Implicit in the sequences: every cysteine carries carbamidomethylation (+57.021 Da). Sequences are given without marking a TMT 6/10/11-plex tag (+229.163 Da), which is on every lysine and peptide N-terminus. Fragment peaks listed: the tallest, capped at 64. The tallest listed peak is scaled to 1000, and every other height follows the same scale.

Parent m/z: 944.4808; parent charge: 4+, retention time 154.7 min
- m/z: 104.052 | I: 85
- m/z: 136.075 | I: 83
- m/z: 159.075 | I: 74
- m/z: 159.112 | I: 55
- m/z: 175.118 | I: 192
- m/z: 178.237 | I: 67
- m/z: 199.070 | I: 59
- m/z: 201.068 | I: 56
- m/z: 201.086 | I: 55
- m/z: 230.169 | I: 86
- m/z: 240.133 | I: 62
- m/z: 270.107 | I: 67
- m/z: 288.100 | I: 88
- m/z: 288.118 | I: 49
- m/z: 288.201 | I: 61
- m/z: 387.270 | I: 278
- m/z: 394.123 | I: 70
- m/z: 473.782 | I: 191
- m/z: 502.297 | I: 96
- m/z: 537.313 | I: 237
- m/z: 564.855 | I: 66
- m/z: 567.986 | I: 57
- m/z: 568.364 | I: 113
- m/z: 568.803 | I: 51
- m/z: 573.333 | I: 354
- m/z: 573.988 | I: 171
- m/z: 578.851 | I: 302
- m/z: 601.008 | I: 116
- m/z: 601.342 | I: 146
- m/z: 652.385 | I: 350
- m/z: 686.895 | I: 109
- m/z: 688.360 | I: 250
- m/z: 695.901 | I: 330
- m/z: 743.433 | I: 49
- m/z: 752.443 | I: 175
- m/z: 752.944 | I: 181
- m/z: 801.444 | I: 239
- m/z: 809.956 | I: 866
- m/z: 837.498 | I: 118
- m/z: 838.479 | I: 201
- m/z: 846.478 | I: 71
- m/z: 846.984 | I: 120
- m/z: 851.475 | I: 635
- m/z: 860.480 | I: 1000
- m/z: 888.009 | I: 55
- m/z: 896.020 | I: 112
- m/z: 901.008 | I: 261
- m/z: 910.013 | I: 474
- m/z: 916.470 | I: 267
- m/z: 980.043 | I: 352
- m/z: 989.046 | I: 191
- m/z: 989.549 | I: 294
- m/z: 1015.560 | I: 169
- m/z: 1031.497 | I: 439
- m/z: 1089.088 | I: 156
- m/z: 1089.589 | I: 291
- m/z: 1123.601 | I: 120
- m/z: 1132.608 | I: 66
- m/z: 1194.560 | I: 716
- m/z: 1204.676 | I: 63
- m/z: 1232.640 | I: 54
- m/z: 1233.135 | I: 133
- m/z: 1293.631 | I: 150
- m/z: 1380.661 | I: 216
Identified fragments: 175.118 (y1), 288.201 (y2), 387.270 (y3), 502.297 (y4), 573.333 (y5), 688.360 (y6), 801.444 (y7), 916.470 (y8), 1031.497 (y9), 1194.560 (y10), 1293.631 (y11), 1380.661 (y12), 473.782 (b4^2), 578.851 (b6^2), 652.385 (b7^2), 695.901 (b8^2), 752.443 (b9^2), 809.956 (b10^2), 860.480 (b11^2), 910.013 (b12^2), 989.046 (b14^2), 1089.088 (b16^2), 1132.608 (b17^2), 686.895 (b8-18^2), 743.433 (b9-18^2), 851.475 (b11-18^2), 901.008 (b12-18^2), 980.043 (b14-18^2), 1015.560 (b15-18^2), 1123.601 (b17-18^2), 1232.640 (b19-18^2), 1233.135 (b19-17^2), 159.075 (internal AS), 201.086 (internal AE), 270.107 (internal SAE-18), 288.118 (internal SAE), 394.123 (internal YDD), 104.052 (M immonium), 136.075 (Y immonium), 230.169 (tag ion), 752.944 (b9^2+i), 989.549 (b14^2+i), 1089.589 (b16^2+i)
Best candidate: TEEKPIFSLDTVASAESMSVYDDIDADVLR
Est. probability: 0.99
Modified residues: only the fixed ones
Precursor error: -0.6 ppm
Backbone bonds with an ion: 23 of 29
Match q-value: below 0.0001
Taxon: Felis catus

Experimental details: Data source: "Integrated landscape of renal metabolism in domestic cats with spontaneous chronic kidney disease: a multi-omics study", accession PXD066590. The sample was obtained from Felis catus. Recorded for this sample: material: kidney cortex. Cleavage enzyme: trypsin. Instrument | Orbitrap Fusion Lumos.